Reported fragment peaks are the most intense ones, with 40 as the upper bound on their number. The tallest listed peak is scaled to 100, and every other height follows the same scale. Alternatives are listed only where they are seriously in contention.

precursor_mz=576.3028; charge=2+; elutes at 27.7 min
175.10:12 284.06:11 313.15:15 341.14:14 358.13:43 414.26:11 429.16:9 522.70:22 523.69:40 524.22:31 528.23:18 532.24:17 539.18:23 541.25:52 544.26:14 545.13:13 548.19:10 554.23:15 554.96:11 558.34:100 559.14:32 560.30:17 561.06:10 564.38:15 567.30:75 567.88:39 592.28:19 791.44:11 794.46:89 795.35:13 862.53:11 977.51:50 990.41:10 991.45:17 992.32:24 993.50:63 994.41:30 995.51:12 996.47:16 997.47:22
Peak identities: 175.10: y1; 592.28: b3; 791.44: b5; 862.53: b6; 977.51: b7; 414.26: y4-H2O; 564.38: a3; 567.30: prec-H2O^2
What it could be:
#1 [+304.2071]-SAEQAADR (99%)
Modified residues: a TMTpro tag on the N-terminus
Theoretical neutral mass: 1150.5903 Da
Mass error: +0.6 ppm
Source protein: Protein acetyltransferase (KY5_7217, A0A291QLA6)
Location: 57-64
Taxon: Streptomyces formicae

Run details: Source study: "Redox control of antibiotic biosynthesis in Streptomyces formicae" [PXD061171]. Biological source: Streptomyces formicae. Conditions of this sample: material: whole-cell biomass; medium: SFM agar; time: 5 days growth. Proteolytic enzyme: trypsin. Acquisition: CID on Orbitrap Eclipse. Expect fragment mass errors of up to 0.5 m/z.